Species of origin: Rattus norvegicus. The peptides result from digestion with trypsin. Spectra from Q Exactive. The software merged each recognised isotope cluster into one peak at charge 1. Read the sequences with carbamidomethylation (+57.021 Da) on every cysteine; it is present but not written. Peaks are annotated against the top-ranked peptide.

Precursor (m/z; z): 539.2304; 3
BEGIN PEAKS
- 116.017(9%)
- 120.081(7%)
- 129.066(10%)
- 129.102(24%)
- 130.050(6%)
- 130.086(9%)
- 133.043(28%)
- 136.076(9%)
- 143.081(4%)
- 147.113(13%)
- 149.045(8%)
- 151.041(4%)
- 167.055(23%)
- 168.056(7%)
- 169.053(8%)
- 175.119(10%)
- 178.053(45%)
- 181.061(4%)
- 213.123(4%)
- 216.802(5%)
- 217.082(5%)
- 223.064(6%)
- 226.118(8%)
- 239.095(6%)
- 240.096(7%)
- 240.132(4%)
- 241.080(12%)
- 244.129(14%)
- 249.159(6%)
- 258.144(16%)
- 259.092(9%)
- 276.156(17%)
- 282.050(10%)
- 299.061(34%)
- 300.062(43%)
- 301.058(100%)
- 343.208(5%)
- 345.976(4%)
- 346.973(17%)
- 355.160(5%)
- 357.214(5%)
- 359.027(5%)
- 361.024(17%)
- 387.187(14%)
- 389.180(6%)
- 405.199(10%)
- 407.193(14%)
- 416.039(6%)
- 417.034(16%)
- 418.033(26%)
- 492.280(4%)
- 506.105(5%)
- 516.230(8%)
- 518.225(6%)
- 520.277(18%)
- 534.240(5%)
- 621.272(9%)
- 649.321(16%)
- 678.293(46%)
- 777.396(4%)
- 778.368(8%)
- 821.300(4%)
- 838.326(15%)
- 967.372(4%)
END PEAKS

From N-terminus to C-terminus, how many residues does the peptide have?
13 amino acid residues.

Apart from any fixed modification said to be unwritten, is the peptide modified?
Nope.

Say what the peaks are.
[(147.113, "y1 +K"), (276.156, "y2 +E"), (405.199, "y3 +E"), (534.240, "y4 +E"), (621.272, "y5 +S"), (678.293, "y6 +G"), (838.326, "y7 +C"), (967.372, "y8 +E"), (244.129, "b2 +KD"), (407.193, "b3 +Y"), (520.277, "b4 +L"), (649.321, "b5 +E"), (778.368, "b6 +E"), (129.102, "y1-H2O"), (130.086, "y1-NH3"), (258.144, "y2-H2O"), (387.187, "y3-H2O"), (516.230, "y4-H2O"), (821.300, "y7-NH3"), (226.118, "b2-H2O"), (389.180, "b3-H2O"), (492.280, "a4"), (133.043, "Imm-C(cam)"), (136.076, "Imm-Y")]

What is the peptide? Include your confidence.
KDYLEECGSEEEK
Confidence in the match: 99%
Lower-ranked matches: none